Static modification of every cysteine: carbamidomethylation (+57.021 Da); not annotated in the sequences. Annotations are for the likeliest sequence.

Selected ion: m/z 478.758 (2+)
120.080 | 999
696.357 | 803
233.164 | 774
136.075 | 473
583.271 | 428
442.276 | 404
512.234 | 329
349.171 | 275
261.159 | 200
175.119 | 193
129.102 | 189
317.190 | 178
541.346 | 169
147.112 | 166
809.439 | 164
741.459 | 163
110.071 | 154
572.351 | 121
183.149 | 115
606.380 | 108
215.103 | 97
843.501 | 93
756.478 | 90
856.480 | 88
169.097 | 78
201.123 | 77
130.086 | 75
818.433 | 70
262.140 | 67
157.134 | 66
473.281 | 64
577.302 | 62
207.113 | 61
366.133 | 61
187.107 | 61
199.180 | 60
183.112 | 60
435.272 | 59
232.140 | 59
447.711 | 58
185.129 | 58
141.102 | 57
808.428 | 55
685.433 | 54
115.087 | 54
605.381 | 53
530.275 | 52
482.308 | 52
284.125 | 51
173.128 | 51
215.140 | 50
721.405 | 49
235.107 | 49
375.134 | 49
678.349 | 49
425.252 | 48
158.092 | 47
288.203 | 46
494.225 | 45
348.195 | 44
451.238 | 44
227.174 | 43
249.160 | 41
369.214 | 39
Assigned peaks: {"imm(F)": 120.080, "y1-H2O": 129.102, "y1-NH3": 130.086, "imm(Y)": 136.075, "y1": 147.112, "internal-LA-CO": 157.134, "internal-LA": 185.129, "internal-LL-CO": 199.180, "internal-AY-CO": 207.113, "internal-LL": 227.174, "a2": 233.164, "internal-AY": 235.107, "b2": 261.159, "y2": 262.140, "y3": 349.171, "y4-H2O": 494.225, "y4": 512.234, "y5": 583.271, "y6-H2O": 678.349, "y6": 696.357, "y7": 809.439}
Matches:
  FLLAYSDK, 0.99
Mods: none
Elemental formula: C46H69N9O13
Calculated mass: 955.5015 Da
Intensity explained: 60%
Bond coverage: 7 of 7
Protein match: glutathione transferase (g.31917, A0A1B6EL27)
Location: 21-28
Order taken from the database: none

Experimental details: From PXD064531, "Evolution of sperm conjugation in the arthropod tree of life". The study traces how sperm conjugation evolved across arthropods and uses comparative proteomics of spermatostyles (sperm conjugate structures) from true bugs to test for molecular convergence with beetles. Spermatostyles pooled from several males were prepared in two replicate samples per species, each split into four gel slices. Recorded for this sample: organism: Cuerna striata; material: spermatostyles (pooled from several males); extract: SDS-PAGE gel slice, in-gel tryptic digest; fraction: gel slice 3. The protein sample was treated with trypsin for digestion. The measurements were made on Orbitrap Fusion Lumos.